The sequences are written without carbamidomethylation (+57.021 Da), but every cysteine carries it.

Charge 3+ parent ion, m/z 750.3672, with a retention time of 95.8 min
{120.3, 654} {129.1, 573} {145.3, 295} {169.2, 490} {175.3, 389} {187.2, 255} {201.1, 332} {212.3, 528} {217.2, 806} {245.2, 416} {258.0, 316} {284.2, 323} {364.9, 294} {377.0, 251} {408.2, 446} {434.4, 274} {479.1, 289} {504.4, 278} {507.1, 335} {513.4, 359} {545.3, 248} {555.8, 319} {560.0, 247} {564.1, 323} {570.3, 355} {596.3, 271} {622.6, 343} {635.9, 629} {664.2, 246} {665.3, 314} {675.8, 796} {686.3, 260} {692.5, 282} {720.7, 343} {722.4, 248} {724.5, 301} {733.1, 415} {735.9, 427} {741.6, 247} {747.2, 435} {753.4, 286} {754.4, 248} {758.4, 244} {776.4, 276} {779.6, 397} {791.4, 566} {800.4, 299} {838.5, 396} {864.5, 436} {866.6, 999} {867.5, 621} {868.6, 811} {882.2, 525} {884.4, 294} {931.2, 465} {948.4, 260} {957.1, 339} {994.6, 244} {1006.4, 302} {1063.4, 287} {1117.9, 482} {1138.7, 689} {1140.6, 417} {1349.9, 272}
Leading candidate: MLGSPPVAIIMGSQ[+0.9840]SDWATMR
ID confidence: 30%
Competing matches: MLGSPPVAIIMGSQSDWATMR with an M+1 precursor (20%)
Matched peaks for the leading candidate:
- 175.3: y_1
- 779.6: y_6
- 570.3: y_10²⁺
- 635.9: y_11²⁺
- 931.2: y_17²⁺
- 245.2: b_2
- 753.4: b_8
- 555.8: b_11²⁺
- 735.9: b_15²⁺
- 217.2: a_2
- 692.5: y_12²⁺ or b_14²⁺
- 866.6: y_7 or b_9

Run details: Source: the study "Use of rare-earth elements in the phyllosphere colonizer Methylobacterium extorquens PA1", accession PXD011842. The sample was obtained from Methylorubrum extorquens PA1. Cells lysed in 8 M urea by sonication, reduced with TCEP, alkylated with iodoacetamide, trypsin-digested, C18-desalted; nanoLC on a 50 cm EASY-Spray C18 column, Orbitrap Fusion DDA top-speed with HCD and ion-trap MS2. Proteolysis was carried out with trypsin. Setup: Orbitrap Fusion, HCD. Fragments were measured at unit resolution, so match them within 0.5 m/z.